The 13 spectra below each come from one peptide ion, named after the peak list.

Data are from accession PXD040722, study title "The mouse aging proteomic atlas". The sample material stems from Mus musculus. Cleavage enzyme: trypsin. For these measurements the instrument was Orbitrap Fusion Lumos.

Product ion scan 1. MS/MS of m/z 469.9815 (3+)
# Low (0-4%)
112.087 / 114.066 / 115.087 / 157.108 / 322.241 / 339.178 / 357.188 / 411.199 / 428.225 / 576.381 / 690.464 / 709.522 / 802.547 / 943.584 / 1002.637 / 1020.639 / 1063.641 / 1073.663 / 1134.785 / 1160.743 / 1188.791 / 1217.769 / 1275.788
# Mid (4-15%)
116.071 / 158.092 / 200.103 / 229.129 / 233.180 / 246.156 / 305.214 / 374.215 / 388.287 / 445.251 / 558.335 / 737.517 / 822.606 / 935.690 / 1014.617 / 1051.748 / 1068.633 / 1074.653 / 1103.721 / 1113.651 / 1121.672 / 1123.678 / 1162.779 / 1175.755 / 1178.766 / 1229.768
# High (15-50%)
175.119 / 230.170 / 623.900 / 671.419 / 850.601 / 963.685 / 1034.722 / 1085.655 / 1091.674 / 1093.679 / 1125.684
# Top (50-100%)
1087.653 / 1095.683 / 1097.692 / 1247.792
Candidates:
1. [+304.2071]-K[+304.2071]LIAQAR (probable)
Matched peaks: 175.119 = y1, 246.156 = y2, 374.215 = y3, 445.251 = y4, 558.335 = y5, 671.419 = y6, 737.517 = b1, 850.601 = b2, 963.685 = b3, 1034.722 = b4, 1162.779 = b5, 157.108 = y1-18, 158.092 = y1-17, 229.129 = y2-17, 357.188 = y3-17, 428.225 = y4-17, 709.522 = a1, 822.606 = a2, 935.690 = a3, 1134.785 = a5, 112.087 = immonium R-17, 305.214 = tag ion

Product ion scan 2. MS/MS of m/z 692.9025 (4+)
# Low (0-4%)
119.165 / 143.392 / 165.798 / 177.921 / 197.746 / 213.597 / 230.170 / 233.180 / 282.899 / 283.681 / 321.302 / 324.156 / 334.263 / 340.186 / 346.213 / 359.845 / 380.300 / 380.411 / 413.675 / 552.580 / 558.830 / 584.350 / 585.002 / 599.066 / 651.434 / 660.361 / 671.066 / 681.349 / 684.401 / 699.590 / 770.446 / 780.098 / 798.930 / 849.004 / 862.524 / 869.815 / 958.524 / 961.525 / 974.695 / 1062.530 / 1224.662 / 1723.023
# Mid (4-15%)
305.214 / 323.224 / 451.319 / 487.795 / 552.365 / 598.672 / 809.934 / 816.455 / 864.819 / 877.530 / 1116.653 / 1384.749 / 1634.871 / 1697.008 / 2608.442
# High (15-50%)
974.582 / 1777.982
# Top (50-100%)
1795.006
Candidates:
1. [+304.2071]-TK[+304.2071]YDRPGRPDPPEVTK[+304.2071] (probable)
Matched peaks: 451.319 = y1, 552.365 = y2, 651.434 = y3, 877.530 = y5, 974.582 = y6, 487.795 = y6^2+, 1116.653 = b4, 558.830 = b4^2+, 1795.006 = b10, 1777.982 = b10-17, 324.156 = internal PPE, 305.214 = tag ion

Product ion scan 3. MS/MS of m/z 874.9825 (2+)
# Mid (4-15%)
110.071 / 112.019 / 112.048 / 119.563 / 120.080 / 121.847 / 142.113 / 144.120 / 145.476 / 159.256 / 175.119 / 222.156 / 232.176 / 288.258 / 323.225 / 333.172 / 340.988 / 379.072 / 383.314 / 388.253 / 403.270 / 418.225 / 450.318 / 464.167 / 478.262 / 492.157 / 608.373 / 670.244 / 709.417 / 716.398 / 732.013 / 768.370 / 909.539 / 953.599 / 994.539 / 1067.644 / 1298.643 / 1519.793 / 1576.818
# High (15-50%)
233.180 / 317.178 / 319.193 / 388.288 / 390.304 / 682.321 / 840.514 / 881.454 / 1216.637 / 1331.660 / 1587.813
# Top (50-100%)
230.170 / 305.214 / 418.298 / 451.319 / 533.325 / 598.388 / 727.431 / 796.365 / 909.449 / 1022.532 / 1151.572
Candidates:
1. [+304.2071]-IDC[+45.9877]NLLEFK[+304.2071] (probable)
Matched peaks: 451.319 = y1, 598.388 = y2, 727.431 = y3, 840.514 = y4, 953.599 = y5, 1067.644 = y6, 1216.637 = y7, 1331.660 = y8, 418.298 = b1, 533.325 = b2, 682.321 = b3, 796.365 = b4, 909.449 = b5, 1022.532 = b6, 1151.572 = b7, 1298.643 = b8, 709.417 = y3-18, 390.304 = a1, 768.370 = a4, 881.454 = a5, 994.539 = a6, 379.072 = internal DC[+45.9877]N, 492.157 = internal DC[+45.9877]NL, 120.080 = immonium F, 305.214 = tag ion

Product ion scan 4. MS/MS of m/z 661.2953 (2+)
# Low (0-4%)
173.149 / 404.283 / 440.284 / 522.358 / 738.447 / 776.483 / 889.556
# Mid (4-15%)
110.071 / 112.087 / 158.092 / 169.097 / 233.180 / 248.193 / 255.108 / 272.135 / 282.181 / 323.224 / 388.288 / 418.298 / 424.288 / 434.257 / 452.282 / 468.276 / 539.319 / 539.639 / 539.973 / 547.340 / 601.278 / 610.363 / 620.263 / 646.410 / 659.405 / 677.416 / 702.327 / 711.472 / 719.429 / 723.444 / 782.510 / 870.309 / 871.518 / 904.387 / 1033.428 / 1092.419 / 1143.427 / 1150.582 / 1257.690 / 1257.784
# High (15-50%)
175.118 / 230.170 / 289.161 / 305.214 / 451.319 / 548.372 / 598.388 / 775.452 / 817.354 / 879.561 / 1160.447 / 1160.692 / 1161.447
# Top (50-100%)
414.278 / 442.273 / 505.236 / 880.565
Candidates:
1. [+304.2071]-FC[+45.9877]TDSENR (probable)
Matched peaks: 175.118 = y1, 289.161 = y2, 505.236 = y4, 620.263 = y5, 870.309 = y7, 452.282 = b1, 601.278 = b2, 702.327 = b3, 817.354 = b4, 904.387 = b5, 1033.428 = b6, 158.092 = y1-17, 272.135 = y2-17, 424.288 = a1, 112.087 = immonium R-17, 305.214 = tag ion

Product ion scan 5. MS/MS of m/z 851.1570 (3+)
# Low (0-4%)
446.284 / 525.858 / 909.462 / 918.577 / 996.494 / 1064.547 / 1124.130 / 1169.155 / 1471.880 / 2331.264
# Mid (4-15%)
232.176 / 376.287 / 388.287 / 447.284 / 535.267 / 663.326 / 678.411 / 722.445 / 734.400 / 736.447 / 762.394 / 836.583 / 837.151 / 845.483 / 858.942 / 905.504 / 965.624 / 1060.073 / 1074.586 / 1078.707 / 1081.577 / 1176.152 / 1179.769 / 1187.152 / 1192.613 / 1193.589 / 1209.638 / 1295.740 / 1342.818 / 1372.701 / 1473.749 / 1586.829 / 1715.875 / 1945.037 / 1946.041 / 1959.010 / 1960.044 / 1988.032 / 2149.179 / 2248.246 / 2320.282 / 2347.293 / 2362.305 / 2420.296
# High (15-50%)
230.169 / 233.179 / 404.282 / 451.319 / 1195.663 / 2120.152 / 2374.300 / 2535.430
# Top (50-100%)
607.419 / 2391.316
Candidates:
1. [+304.2071]-VK[+304.2071]ELTYQTEEDRK[+304.2071] (confident)
Matched peaks: 451.319 = y1, 607.419 = y2, 722.445 = y3, 1081.577 = y6, 1209.638 = y7, 1372.701 = y8, 1473.749 = y9, 1586.829 = y10, 1715.875 = y11, 1074.586 = y12^2+, 404.282 = b1, 836.583 = b2, 965.624 = b3, 1078.707 = b4, 1342.818 = b6, 1945.037 = b11, 1064.547 = y6-17, 1192.613 = y7-17, 376.287 = a1, 845.483 = parent-17^3+, 1946.041 = b11 iso1

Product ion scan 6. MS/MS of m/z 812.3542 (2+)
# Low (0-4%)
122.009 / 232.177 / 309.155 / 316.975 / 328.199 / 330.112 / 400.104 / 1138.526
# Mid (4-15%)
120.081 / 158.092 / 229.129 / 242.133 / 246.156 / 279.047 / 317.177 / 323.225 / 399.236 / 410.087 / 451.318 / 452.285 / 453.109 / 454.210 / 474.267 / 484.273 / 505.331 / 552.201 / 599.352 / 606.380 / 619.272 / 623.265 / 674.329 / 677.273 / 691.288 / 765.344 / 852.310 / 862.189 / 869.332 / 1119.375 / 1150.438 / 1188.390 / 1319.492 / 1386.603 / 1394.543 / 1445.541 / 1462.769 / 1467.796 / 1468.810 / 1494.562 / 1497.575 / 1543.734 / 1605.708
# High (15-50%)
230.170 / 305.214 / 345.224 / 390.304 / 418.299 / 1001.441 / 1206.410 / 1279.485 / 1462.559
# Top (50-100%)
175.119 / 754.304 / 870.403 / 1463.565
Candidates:
1. [+304.2071]-LSTC[+45.9877]DMC[+45.9877]EVAR (probable)
Matched peaks: 175.119 = y1, 246.156 = y2, 345.224 = y3, 474.267 = y4, 623.265 = y5, 754.304 = y6, 869.332 = y7, 1119.375 = y9, 1206.410 = y10, 418.299 = b1, 505.331 = b2, 606.380 = b3, 870.403 = b5, 1001.441 = b6, 1150.438 = b7, 1279.485 = b8, 158.092 = y1-17, 229.129 = y2-17, 328.199 = y3-17, 852.310 = y7-17, 1188.390 = y10-18, 390.304 = a1, 279.047 = internal C[+45.9877]E, 410.087 = internal MC[+45.9877]E, 453.109 = internal STC[+45.9877]D, 305.214 = tag ion

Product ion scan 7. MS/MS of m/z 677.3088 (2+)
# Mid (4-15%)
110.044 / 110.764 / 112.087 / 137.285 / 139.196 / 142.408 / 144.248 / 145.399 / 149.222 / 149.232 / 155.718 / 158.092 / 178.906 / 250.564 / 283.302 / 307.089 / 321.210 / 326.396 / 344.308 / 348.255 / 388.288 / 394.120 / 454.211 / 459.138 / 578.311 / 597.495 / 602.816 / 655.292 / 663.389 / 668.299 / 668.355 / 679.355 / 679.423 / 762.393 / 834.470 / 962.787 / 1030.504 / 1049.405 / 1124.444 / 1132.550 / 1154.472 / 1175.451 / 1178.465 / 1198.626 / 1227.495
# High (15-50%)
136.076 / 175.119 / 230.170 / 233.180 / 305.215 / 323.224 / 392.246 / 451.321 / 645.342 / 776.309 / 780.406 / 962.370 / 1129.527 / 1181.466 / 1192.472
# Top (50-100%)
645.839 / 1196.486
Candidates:
1. [+304.2071]-SGETTYSC[+45.9877]R (probable)
Matched peaks: 175.119 = y1, 776.309 = y6, 962.370 = y8, 392.246 = b1, 578.311 = b3, 679.355 = b4, 780.406 = b5, 1030.504 = b7, 158.092 = y1-17, 307.089 = y2-17, 394.120 = y3-17, 762.393 = b5-18, 668.299 = parent-18^2+, 112.087 = immonium R-17, 136.076 = immonium Y, 305.215 = tag ion

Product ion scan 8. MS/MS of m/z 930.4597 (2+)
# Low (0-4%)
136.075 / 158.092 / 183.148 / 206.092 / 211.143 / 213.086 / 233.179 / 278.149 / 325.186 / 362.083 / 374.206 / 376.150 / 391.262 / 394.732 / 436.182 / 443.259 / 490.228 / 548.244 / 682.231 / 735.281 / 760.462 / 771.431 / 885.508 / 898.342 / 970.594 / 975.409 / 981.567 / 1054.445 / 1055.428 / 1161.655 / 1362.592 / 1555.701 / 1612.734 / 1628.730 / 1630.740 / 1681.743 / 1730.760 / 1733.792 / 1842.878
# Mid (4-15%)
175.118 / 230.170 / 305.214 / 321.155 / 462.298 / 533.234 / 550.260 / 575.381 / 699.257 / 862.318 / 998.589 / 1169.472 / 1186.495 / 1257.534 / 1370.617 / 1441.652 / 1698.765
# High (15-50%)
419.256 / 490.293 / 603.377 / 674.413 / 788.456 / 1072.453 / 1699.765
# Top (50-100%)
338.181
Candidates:
1. [+304.2071]-NALANPLYC[+45.9877]PDYR (probable)
Matched peaks: 175.118 = y1, 338.181 = y2, 550.260 = y4, 699.257 = y5, 862.318 = y6, 975.409 = y7, 1072.453 = y8, 1186.495 = y9, 1257.534 = y10, 1370.617 = y11, 1441.652 = y12, 419.256 = b1, 490.293 = b2, 603.377 = b3, 674.413 = b4, 788.456 = b5, 885.508 = b6, 998.589 = b7, 1161.655 = b8, 158.092 = y1-17, 321.155 = y2-17, 436.182 = y3-17, 533.234 = y4-17, 682.231 = y5-17, 1054.445 = y8-18, 1055.428 = y8-17, 1169.472 = y9-17, 771.431 = b5-17, 981.567 = b7-17, 391.262 = a1, 462.298 = a2, 575.381 = a3, 760.462 = a5, 970.594 = a7, 183.148 = internal PL-28, 211.143 = internal PL, 213.086 = internal PD, 325.186 = internal NPL, 362.083 = internal C[+45.9877]PD, 374.206 = internal PLY, 376.150 = internal PDY, 735.281 = internal PLYC[+45.9877]PD, 136.075 = immonium Y, 305.214 = tag ion

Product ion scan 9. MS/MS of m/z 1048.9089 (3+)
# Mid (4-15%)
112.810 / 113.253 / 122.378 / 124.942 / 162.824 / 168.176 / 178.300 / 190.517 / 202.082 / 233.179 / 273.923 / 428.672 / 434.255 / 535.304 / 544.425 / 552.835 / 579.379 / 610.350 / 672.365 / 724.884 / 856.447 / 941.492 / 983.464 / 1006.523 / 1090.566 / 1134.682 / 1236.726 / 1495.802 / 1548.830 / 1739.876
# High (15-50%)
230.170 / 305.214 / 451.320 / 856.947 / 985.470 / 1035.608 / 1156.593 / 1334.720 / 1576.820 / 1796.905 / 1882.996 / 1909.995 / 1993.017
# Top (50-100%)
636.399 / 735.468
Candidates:
1. [+304.2071]-ETHK[+304.2071]DDGGQYGITVSNVVGQK[+304.2071] (confident)
Matched peaks: 451.320 = y1, 579.379 = y2, 636.399 = y3, 735.468 = y4, 1035.608 = y7, 1134.682 = y8, 434.255 = b1, 535.304 = b2, 672.365 = b3, 552.835 = b4^2+, 610.350 = b5^2+, 1334.720 = b6, 724.884 = b8^2+, 1576.820 = b9, 1739.876 = b10, 1796.905 = b11, 1909.995 = b12, 1993.017 = b13-18, 1090.566 = b15-17^2+, 1548.830 = a9, 202.082 = internal SN, 305.214 = tag ion

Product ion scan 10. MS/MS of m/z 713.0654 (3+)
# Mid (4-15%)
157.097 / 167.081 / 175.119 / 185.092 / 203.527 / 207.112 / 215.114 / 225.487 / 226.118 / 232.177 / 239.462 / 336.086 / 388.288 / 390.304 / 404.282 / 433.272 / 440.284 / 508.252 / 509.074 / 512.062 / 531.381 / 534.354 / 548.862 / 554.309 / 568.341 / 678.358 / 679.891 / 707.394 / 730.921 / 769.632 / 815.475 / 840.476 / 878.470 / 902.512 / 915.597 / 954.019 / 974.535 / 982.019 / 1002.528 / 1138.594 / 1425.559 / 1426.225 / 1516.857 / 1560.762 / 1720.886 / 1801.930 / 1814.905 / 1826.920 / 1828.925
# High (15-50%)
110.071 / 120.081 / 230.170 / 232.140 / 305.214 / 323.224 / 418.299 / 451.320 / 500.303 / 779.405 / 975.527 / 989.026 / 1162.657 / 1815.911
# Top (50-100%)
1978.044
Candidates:
1. [+304.2071]-IC[+45.9877]K[+304.2071]YPVTGLFEGR (probable)
Matched peaks: 175.119 = y1, 232.140 = y2, 508.252 = y4, 678.358 = y6, 779.405 = y7, 878.470 = y8, 975.527 = y9, 1138.594 = y10, 418.299 = b1, 500.303 = b3^2+, 1162.657 = b4, 679.891 = b6^2+, 1516.857 = b8, 815.475 = b9^2+, 215.114 = y2-17, 390.304 = a1, 707.394 = parent-17^3+, 120.081 = immonium F, 305.214 = tag ion

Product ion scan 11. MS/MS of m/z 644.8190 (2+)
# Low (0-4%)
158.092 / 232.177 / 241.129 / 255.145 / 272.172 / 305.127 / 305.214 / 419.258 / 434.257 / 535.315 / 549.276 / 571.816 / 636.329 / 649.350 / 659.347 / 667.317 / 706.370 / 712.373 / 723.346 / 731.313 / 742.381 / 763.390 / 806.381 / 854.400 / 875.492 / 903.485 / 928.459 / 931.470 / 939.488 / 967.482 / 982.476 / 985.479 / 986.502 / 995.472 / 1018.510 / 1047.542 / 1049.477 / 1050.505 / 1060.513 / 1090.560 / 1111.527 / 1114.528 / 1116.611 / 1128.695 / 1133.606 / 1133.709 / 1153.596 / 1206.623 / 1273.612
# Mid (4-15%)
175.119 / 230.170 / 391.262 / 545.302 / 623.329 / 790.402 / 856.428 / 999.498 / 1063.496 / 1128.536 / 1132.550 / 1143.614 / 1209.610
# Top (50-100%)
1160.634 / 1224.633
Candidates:
1. [+304.2071]-NM[+15.9949]SSGGLM[+15.9949]R (probable)
Matched peaks: 175.119 = y1, 549.276 = y5, 723.346 = y7, 419.258 = b1, 854.400 = b6, 967.482 = b7, 1114.528 = b8, 158.092 = y1-17, 305.127 = y2-17, 659.347 = y7-64, 806.381 = y8-64, 790.402 = b6-64, 903.485 = b7-64, 391.262 = a1, 939.488 = a7, 305.214 = tag ion

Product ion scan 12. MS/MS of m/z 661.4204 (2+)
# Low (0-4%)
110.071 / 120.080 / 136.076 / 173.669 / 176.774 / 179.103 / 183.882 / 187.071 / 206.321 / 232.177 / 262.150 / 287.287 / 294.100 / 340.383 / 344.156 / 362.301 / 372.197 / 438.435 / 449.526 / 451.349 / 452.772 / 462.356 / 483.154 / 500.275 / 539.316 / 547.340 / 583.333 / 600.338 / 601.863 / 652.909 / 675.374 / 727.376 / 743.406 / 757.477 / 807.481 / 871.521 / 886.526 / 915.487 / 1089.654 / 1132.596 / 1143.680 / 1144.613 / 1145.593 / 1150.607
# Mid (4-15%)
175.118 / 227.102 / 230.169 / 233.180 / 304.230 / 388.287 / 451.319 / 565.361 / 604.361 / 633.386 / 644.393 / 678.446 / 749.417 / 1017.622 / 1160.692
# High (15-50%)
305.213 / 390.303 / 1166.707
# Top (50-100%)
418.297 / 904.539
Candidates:
1. [+304.2071]-IPELGGK[+304.2071] (probable)
Matched peaks: 451.319 = y1, 565.361 = y3, 678.446 = y4, 807.481 = y5, 904.539 = y6, 452.772 = y6^2+, 418.297 = b1, 644.393 = b3, 757.477 = b4, 871.521 = b6, 886.526 = y6-18, 390.303 = a1, 652.909 = parent-17^2+, 227.102 = internal PE, 305.213 = tag ion

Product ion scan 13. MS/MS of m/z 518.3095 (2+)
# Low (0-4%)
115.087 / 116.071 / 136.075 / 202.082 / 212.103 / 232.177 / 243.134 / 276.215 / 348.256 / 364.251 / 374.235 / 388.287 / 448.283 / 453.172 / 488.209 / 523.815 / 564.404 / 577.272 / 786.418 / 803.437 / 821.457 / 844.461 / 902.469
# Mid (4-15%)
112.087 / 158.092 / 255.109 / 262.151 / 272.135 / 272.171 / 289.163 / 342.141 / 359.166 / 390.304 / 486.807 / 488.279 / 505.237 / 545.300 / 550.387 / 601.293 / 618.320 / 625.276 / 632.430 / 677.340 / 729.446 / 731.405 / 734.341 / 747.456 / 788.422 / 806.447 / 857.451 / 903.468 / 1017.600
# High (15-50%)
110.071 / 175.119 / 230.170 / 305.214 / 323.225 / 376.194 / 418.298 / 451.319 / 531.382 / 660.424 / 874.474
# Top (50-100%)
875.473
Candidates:
1. [+304.2071]-ILEGGSR (confident)
Matched peaks: 175.119 = y1, 262.151 = y2, 376.194 = y4, 505.237 = y5, 618.320 = y6, 418.298 = b1, 531.382 = b2, 660.424 = b3, 158.092 = y1-17, 359.166 = y4-17, 488.209 = y5-17, 601.293 = y6-17, 390.304 = a1, 632.430 = a3, 202.082 = internal GGS, 112.087 = immonium R-17, 305.214 = tag ion